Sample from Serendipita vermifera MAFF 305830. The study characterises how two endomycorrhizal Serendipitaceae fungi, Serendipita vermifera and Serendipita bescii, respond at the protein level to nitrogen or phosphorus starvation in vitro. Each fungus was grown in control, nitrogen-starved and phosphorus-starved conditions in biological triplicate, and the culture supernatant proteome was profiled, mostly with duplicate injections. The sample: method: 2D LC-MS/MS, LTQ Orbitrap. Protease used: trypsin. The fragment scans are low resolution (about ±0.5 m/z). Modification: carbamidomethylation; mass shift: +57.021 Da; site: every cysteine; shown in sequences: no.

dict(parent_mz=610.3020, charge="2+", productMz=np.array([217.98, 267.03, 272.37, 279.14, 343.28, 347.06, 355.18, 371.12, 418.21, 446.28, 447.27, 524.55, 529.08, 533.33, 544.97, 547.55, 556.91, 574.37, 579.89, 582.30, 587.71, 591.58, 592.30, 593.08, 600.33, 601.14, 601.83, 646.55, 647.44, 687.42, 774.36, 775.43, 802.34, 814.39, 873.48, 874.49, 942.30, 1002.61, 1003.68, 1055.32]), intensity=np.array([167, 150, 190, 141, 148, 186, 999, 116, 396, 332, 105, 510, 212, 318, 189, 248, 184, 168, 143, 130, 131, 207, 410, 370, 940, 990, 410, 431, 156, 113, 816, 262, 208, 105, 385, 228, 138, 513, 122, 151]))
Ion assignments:
* 418.21 = y4+
* 533.33 = y5+
* 646.55 = y6+
* 774.36 = y7+
* 873.48 = y8+
* 1002.61 = y9+
* 217.98 = b2+
* 347.06 = b3+
* 446.28 = b4+
* 574.37 = b5+
* 687.42 = b6+
* 802.34 = b7+
* 343.28 = y3-H2O+
* 942.30 = b9-H2O+
* 601.14 = precursor-H2O++
* 447.27 = b4+ iso1
* 647.44 = y6+ iso1
* 775.43 = y7+ iso1
* 874.49 = y8+ iso1
* 1003.68 = y9+ iso1
First choice: GCEVQLDGTLK
Confidence in the match: confident, 99%
Modifications: only the fixed ones
Molecular formula: C50H86N14O19S
Calculated mass: 1218.5914 Da
Matched intensity: 51%
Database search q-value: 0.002
Source protein: galacturonan 1,4-alpha-galacturonidase (M408DRAFT_66885, A0A0C2XLR1)
Taxon: Serendipita vermifera
Precursor neutral mass: 1218.589 Da
Order not shown by the fragments: G1-C2, G8-K11